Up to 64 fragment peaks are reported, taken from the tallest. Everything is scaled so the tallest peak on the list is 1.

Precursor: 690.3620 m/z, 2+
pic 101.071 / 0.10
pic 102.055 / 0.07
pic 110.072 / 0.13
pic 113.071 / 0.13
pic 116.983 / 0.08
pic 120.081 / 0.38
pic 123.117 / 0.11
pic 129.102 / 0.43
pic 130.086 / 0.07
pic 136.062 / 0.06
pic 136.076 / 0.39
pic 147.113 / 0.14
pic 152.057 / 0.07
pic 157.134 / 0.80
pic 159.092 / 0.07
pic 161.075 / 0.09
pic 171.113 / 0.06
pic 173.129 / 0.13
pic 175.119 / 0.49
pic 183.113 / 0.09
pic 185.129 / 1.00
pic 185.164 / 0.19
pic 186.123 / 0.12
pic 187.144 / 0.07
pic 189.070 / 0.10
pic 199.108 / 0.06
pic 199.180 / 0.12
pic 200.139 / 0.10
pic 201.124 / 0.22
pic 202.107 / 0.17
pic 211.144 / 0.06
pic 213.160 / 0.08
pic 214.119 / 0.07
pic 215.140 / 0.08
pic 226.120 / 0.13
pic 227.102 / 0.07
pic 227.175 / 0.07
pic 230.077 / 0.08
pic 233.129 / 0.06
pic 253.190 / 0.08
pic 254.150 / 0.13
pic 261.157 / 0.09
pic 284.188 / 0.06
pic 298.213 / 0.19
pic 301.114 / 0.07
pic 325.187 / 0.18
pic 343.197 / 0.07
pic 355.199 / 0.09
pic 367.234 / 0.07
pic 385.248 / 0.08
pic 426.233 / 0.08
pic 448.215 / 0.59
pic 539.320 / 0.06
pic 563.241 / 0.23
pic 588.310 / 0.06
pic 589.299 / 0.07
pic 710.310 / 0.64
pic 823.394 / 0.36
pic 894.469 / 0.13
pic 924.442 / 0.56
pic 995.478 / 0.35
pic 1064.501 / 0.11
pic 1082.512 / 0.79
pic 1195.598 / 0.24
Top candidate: ALLSATLFDGTDR (confidence 0.99)
Formula: C60H98N16O21; Mass error: +0.1 ppm; Intensity explained: 64%; Bonds covered: 9 of 12; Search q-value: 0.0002; Protein match: Uncharacterized protein (Esi_0013_0141, D8LEC3); Protein's organism: Ectocarpus siliculosus; Neutral mass: 1378.709 Da; Order not shown by the fragments: A1-L2, G10-D12
Peak labels:
pic 101.071 / 0.10 ?
pic 102.055 / 0.07 ?
pic 110.072 / 0.13 ?
pic 113.071 / 0.13 ?
pic 116.983 / 0.08 ?
pic 120.081 / 0.38 imm F
pic 123.117 / 0.11 ?
pic 129.102 / 0.43 ?
pic 130.086 / 0.07 ?
pic 136.062 / 0.06 ?
pic 136.076 / 0.39 ?
pic 147.113 / 0.14 ?
pic 152.057 / 0.07 ?
pic 157.134 / 0.80 a2+
pic 159.092 / 0.07 ?
pic 161.075 / 0.09 ?
pic 171.113 / 0.06 ?
pic 173.129 / 0.13 internal LS-CO
pic 175.119 / 0.49 y1+
pic 183.113 / 0.09 internal LS-H2O
pic 185.129 / 1.00 b2+
pic 185.164 / 0.19 ?
pic 186.123 / 0.12 ?
pic 187.144 / 0.07 internal TL-CO
pic 189.070 / 0.10 ?
pic 199.108 / 0.06 ?
pic 199.180 / 0.12 internal LL-CO
pic 200.139 / 0.10 ?
pic 201.124 / 0.22 internal LS
pic 202.107 / 0.17 ?
pic 211.144 / 0.06 ?
pic 213.160 / 0.08 ?
pic 214.119 / 0.07 ?
pic 215.140 / 0.08 internal TL
pic 226.120 / 0.13 ?
pic 227.102 / 0.07 ?
pic 227.175 / 0.07 internal LL
pic 230.077 / 0.08 ?
pic 233.129 / 0.06 ?
pic 253.190 / 0.08 ?
pic 254.150 / 0.13 ?
pic 261.157 / 0.09 ?
pic 284.188 / 0.06 ?
pic 298.213 / 0.19 b3+
pic 301.114 / 0.07 ?
pic 325.187 / 0.18 ?
pic 343.197 / 0.07 ?
pic 355.199 / 0.09 ?
pic 367.234 / 0.07 b4-H2O+
pic 385.248 / 0.08 b4+
pic 426.233 / 0.08 ?
pic 448.215 / 0.59 y4+
pic 539.320 / 0.06 b6-H2O+
pic 563.241 / 0.23 y5+
pic 588.310 / 0.06 ?
pic 589.299 / 0.07 y11-H2O++
pic 710.310 / 0.64 y6+
pic 823.394 / 0.36 y7+
pic 894.469 / 0.13 ?
pic 924.442 / 0.56 y8+
pic 995.478 / 0.35 y9+
pic 1064.501 / 0.11 y10-H2O+
pic 1082.512 / 0.79 y10+
pic 1195.598 / 0.24 y11+

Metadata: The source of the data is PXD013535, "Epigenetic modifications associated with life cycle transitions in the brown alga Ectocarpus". The material is from Ectocarpus siliculosus. Sample details: strain: Ec32; material: histones from isolated nuclei; extract: acid-extracted histones, SDS-PAGE gel band, protease digest. Proteins were cut into peptides with trypsin. Spectra from Q Exactive HF-X, fragmentation method HCD.